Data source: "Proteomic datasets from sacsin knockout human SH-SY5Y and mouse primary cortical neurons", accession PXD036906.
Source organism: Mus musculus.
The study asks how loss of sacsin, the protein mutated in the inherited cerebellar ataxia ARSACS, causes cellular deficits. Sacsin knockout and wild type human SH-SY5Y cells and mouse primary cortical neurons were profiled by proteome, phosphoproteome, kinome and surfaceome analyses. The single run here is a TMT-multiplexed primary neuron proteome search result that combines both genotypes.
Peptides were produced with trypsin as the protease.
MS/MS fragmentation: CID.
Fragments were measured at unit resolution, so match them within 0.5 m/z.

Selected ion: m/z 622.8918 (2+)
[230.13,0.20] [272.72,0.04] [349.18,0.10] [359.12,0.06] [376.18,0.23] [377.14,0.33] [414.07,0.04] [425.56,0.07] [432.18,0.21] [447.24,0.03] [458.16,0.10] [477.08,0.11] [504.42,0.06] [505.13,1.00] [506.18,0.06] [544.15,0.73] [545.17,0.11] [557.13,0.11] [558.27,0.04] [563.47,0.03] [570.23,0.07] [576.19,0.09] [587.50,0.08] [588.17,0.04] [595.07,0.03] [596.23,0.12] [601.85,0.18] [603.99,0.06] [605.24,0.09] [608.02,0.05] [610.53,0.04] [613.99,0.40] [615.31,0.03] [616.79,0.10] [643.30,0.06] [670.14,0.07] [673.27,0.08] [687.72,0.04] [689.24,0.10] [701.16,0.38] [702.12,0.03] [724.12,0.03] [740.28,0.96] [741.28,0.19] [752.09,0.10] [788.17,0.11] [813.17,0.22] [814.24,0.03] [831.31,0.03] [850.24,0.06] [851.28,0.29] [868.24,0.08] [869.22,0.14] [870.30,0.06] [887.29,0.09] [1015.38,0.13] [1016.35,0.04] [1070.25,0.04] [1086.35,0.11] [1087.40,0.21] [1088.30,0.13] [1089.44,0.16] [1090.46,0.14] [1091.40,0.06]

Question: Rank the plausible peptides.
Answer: (+229.16)-FQPVPAK(+229.16) (confident, 99%)

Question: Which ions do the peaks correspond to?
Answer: b2 at 505.13, y5 at 740.28, y3 at 544.15, p-H2O 2+ at 613.99, b4 at 701.16, b1 at 377.14, b6-H2O or y6-NH3 at 851.28, y1 at 376.18, y5 13C at 741.28, b6 at 869.22, a2 at 477.08, y3 13C at 545.17, a1 at 349.18, y6 at 868.24, a4 at 673.27, b2 13C at 506.18, b6 13C at 870.30, y1-NH3 at 359.12, y4 at 643.30, y2 at 447.24, b4 13C at 702.12

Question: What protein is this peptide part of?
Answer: [F-actin]-monooxygenase MICAL3 (Mical3, Q8CJ19), residues 1280 to 1286.